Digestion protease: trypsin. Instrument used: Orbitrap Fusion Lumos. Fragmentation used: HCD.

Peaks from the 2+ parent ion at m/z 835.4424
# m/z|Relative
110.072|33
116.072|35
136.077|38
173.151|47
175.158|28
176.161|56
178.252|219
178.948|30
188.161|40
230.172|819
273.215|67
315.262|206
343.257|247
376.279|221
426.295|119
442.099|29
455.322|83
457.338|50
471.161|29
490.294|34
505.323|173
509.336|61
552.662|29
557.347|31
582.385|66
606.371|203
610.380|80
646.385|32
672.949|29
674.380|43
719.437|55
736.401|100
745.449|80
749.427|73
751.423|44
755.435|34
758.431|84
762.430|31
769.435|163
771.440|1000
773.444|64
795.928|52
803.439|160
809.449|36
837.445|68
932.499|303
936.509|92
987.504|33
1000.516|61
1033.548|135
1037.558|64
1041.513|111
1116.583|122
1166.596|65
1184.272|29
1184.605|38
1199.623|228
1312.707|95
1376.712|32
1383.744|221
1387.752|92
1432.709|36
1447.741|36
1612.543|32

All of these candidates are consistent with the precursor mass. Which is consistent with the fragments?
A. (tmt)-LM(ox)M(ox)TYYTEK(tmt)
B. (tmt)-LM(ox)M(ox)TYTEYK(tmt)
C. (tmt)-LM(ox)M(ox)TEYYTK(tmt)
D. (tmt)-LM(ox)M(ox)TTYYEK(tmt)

(tmt)-LM(ox)M(ox)TYYTEK(tmt), option A. b and y ions that find a matching peak: 8 for A, 6 for B, 6 for C and 6 for D.

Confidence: 99%
Peaks accounted for:
376.279	y1
505.323	y2
606.371	y3
769.435	y4
932.499	y5
1033.548	y6
343.257	b1
490.294	b2
751.423	y4-H2O
1116.583	y7-CH4SO
426.295	b2-CH4SO
674.380	b4-CH4SO
837.445	b5-CH4SO
1000.516	b6-CH4SO
315.262	a1
803.439	precursor-CH4SO^2
136.077	imm(Y)
230.172	intact tag